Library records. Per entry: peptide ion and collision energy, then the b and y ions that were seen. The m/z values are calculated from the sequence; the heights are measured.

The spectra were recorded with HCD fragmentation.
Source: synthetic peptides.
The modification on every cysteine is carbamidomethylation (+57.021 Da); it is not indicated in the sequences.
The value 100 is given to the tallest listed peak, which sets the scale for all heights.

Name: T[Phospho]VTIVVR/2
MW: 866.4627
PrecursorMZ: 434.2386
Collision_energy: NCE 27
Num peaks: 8
175.119 16 y1
274.187 17 y2
281.090 5 b2
343.732 1 y6++
373.256 100 y3
486.340 24 y4
587.388 64 y5
686.456 8 y6

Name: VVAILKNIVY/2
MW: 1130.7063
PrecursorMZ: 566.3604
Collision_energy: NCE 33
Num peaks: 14
182.081 86 y1
199.144 100 b2
270.181 50 b3
281.150 21 y2
383.265 22 b4
496.349 16 b5
624.444 13 b6
636.372 26 y5
738.487 56 b7
749.456 22 y6
851.571 68 b8
862.540 16 y7
933.577 48 y8
950.640 9 b9

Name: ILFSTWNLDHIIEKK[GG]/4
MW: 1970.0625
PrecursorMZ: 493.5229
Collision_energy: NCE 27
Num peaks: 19
227.175 28 b2
261.156 13 y1
370.549 3 y8+++
374.244 6 b3
389.251 12 y2
441.264 10 y6++
461.276 4 b4
498.777 17 y7++
504.272 4 y11+++
518.293 11 y3
555.319 31 y8++
562.324 3 b5
612.341 100 y9++
631.377 14 y4
705.380 23 y10++
755.904 17 y11++
799.420 33 y12++
872.954 4 y13++
881.520 3 y6